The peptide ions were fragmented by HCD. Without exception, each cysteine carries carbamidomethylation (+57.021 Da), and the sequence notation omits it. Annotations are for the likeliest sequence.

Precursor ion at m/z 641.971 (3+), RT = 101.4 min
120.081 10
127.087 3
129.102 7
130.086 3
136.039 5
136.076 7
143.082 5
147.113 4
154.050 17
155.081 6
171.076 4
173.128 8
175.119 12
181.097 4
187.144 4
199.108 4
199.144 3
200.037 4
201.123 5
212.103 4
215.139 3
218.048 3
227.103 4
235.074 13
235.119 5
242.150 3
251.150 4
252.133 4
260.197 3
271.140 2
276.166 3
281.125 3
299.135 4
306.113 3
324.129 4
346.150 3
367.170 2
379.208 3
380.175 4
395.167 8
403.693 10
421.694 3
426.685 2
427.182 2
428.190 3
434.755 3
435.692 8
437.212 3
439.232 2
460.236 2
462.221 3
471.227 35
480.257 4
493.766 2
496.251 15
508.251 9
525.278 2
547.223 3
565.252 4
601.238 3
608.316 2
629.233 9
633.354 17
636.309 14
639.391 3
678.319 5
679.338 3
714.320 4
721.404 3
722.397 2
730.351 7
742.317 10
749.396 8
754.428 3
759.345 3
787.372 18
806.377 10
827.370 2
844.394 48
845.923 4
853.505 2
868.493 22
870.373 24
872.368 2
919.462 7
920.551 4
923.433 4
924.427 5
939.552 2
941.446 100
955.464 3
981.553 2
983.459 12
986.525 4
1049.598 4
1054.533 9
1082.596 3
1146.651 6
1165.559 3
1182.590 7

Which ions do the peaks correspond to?
941.446	y9
844.394	y8
471.227	y9^2
870.373	b8
787.372	y7
496.251	y4
235.074	b2
175.119	y1
983.459	b9
742.317	b7
806.377	b8-CH4SO
120.081	immonium F
508.251	internal-EHIQ
629.233	b6
1054.533	y10
435.692	b8^2
395.167	internal-AGEH
730.351	y6
919.462	b9-CH4SO
1182.590	y11
136.076	immonium Y
155.081	internal-PG
678.319	b7-CH4SO
924.427	y9-NH3
299.135	b4-CH4SO
171.076	b2-CH4SO
923.433	y9-H2O
714.320	a7
212.103	internal-PGG
324.129	internal-GEH
251.150	internal-HI
242.150	internal-IQ
306.113	b3
955.464	a9
462.221	y9-H2O^2
1165.559	y11-NH3
601.238	a6
379.208	internal-HIQ
437.212	internal-GEHI
127.087	internal-PG-CO
276.166	y2
827.370	y8-NH3
439.232	y3
426.685	b8-H2O^2
427.182	b8-NH3^2

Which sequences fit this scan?
SM(ox)AGEHIQLPGGSFGYTR
Certainty: confident

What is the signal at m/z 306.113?
The peak at m/z 306.113 is b3: the first 3 residues (SMA), charge 1+.

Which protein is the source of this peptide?
4-trimethylaminobutyraldehyde dehydrogenase (ALDH9A1, P49189), residues 126 to 143.